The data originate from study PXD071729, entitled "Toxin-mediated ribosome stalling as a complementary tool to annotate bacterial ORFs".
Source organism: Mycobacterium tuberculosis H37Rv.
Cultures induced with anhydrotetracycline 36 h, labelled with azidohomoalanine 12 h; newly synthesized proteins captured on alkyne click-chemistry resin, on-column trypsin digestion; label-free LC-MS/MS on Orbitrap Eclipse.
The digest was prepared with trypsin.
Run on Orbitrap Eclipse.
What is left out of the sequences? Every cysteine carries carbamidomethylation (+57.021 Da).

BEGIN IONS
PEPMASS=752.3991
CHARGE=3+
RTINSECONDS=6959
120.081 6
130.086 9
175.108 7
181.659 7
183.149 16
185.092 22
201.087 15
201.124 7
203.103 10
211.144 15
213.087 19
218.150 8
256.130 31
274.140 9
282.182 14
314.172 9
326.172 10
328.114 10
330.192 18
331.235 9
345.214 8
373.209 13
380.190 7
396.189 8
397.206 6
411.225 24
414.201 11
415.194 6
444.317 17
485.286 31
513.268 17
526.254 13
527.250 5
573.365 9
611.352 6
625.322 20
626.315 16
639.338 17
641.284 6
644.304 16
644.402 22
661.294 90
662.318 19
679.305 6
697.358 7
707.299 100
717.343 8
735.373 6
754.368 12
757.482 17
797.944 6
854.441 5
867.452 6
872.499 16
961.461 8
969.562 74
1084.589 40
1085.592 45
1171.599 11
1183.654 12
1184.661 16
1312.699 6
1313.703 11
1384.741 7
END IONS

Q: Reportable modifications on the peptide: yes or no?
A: Nope.

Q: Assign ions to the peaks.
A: y1-NH3 at 130.086 | a2 at 175.108 | b2-H2O at 185.092 | y2-NH3 at 201.124 | b2 at 203.103 | y2 at 218.150 | b3-H2O at 256.130 | b3 at 274.140 | internal APL at 282.182 | internal LAE at 314.172 | internal PDI at 326.172 | internal DPD at 328.114 | y3 at 331.235 | a4 at 345.214 | b4 at 373.209 | internal PDIA at 397.206 | internal PLAE at 411.225 | y4 at 444.317 | y9 2+ at 485.286 | internal PDIAE at 526.254 | y5 at 573.365 | internal PLAEVD at 625.322 | internal PDIAEL at 639.338 | b7-H2O at 644.304 | y6 at 644.402 | b7 at 662.318 | y7 at 757.482 | b9-H2O at 854.441 | y9 at 969.562 | y10 at 1084.589 | y10 13C at 1085.592 | b12 at 1171.599 | y11 at 1183.654 | y11 13C at 1184.661 | y12 at 1312.699

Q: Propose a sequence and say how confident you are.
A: TTAVMSAPLAEVDPDIAELLAK
Confidence: near certain